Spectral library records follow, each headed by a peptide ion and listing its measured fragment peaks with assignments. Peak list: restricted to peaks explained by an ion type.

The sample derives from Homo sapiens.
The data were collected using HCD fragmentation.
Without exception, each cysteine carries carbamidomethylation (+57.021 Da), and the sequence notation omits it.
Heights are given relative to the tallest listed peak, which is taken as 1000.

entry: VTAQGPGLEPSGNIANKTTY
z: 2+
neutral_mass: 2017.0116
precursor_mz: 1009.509
peakList:
  173.128: 64  # a_2
  183.112: 80  # b_2-H2O
  200.104: 84  # AQ internal
  201.123: 186  # b_2
  203.101: 52  # TT internal
  254.149: 201  # b_3-H2O
  301.151: 95  # TAQ internal
  358.169: 65  # TAQG internal
  397.207: 121  # PGLE internal
  400.219: 81  # b_4
  429.245: 43  # a_5
  439.223: 46  # b_5-H2O
  457.238: 111  # b_5
  512.276: 103  # y_4
  611.318: 43  # b_7
  626.315: 169  # y_5
  697.347: 168  # y_6
  706.388: 64  # b_8-H2O
  724.386: 104  # b_8
  781.393: 142  # y_15(2+)
  781.895: 193  # y_15(2+) M+1
  809.901: 231  # y_16(2+)
  835.428: 78  # b_9-H2O
  853.444: 235  # b_9
  981.492: 79  # y_9
  1001.005: 63  # precursor-NH3(2+)
  1148.561: 94  # y_11-NH3
  1165.581: 1000  # y_11
  1277.620: 74  # y_12-NH3
  1294.616: 293  # y_12
  1375.668: 42  # b_15-NH3
  1464.733: 68  # y_14
  1544.766: 61  # y_15-NH3
  1561.781: 262  # y_15
  1618.804: 340  # y_16
Certainty: secure, 99%

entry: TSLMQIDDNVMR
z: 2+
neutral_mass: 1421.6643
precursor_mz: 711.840
peakList:
  158.094: 36  # y_1-NH3
  161.092: 53  # a_2
  171.076: 201  # b_2-H2O
  175.119: 265  # y_1
  189.087: 102  # b_2
  201.124: 120  # SL internal
  260.106: 116  # MQ internal
  284.160: 1000  # b_3-H2O
  302.171: 270  # b_3
  306.159: 114  # y_2
  519.274: 560  # y_4
  634.297: 470  # y_5
  749.324: 798  # y_6
  862.410: 825  # y_7
  972.457: 211  # y_8-H2O
  973.440: 368  # y_8-NH3
  1121.505: 306  # y_9
Certainty: secure, 99%

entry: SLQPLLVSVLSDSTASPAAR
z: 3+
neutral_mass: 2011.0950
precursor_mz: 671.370
peakList:
  159.113: 67  # VS-CO internal
  173.129: 789  # a_2
  175.119: 146  # y_1
  183.149: 148  # PL-CO internal
  187.108: 109  # VS internal
  201.124: 490  # b_2
  203.067: 75  # SD internal
  211.144: 313  # PL internal
  298.140: 59  # LSD-H2O internal
  300.193: 84  # LVS internal
  316.150: 54  # LSD internal
  324.228: 446  # PLL internal
  329.182: 299  # b_3
  414.246: 620  # y_4
  423.297: 285  # PLLV internal
  501.278: 954  # y_5
  510.330: 137  # PLLVS internal
  539.320: 93  # b_5
  572.316: 1000  # y_6
  609.398: 112  # PLLVSV internal
  634.393: 58  # b_6-H2O
  652.404: 207  # b_6
  673.363: 523  # y_7
  742.385: 61  # y_8-H2O
  751.471: 193  # b_7
  760.395: 620  # y_8
  820.493: 156  # b_8-H2O
  838.505: 86  # b_8
  857.412: 66  # y_9-H2O
  875.422: 468  # y_9
  919.563: 106  # b_9-H2O
  937.572: 62  # b_9
  944.443: 187  # y_10-H2O
  962.454: 953  # y_10
  1057.528: 88  # y_11-H2O
  1075.539: 352  # y_11
  1174.607: 65  # y_12
  1243.627: 74  # y_13-H2O
  1261.639: 225  # y_13
  1360.708: 74  # y_14
Certainty: probable, 90%

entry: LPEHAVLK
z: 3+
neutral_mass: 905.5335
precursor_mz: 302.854
peakList:
  110.072: 257  # imm(H)
  129.103: 553  # y_1-H2O
  130.087: 399  # y_1-NH3
  143.119: 77  # AV-CO internal
  147.114: 569  # y_1
  171.114: 41  # AV internal
  183.151: 36  # a_2
  199.109: 429  # PE-CO internal
  209.106: 181  # HA internal
  227.104: 247  # PE internal
  242.189: 57  # y_2-H2O
  249.100: 122  # EH-H2O internal
  260.199: 318  # y_2
  265.159: 201  # y_7(3+)
  267.110: 131  # EH internal
  284.185: 147  # y_5(2+)
  308.173: 232  # HAV internal
  320.137: 65  # EHA-H2O internal
  338.148: 126  # EHA internal
  339.703: 139  # y_6-H2O(2+)
  348.710: 49  # y_6(2+)
  359.268: 156  # y_3
  364.164: 204  # PEH internal
  388.229: 40  # y_7-H2O(2+)
  397.235: 1000  # y_7(2+)
  421.259: 169  # HAVL internal
  430.305: 275  # y_4
  435.199: 363  # PEHA internal
  437.216: 124  # EHAV internal
  534.272: 485  # PEHAV internal
  548.287: 36  # b_5
  567.366: 564  # y_5
  619.359: 89  # a_6
  647.357: 189  # b_6
  678.399: 69  # y_6-H2O
  696.408: 384  # y_6
Certainty: secure, 99%